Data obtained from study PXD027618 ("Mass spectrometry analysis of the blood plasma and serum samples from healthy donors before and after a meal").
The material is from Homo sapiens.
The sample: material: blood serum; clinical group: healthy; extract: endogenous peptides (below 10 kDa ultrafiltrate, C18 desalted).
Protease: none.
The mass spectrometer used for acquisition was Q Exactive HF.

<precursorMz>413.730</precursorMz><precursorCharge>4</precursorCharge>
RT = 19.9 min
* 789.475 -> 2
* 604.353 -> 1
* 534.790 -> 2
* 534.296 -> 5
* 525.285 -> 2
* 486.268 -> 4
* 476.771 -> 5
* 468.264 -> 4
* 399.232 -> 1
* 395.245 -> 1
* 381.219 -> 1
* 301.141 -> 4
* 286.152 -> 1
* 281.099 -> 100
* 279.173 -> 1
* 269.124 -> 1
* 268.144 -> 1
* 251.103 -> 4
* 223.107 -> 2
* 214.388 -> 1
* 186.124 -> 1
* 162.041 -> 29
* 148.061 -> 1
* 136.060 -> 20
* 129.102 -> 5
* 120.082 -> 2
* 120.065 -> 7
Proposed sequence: ERLSVDYGKKSKLE (confidence 0.90)
Intensity explained: 14%; Bonds covered: 7 of 13; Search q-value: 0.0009
Peak assignments:
m/z 534.30: y9^2
m/z 476.77: y8^2
m/z 468.26: b4-18
m/z 486.27: b4
m/z 525.29: y9-18^2
m/z 789.48: y7
m/z 286.15: b2
m/z 268.14: b2-18
m/z 148.06: y1
m/z 399.23: b3
m/z 381.22: b3-18
m/z 395.25: y7^2
m/z 269.12: b2-17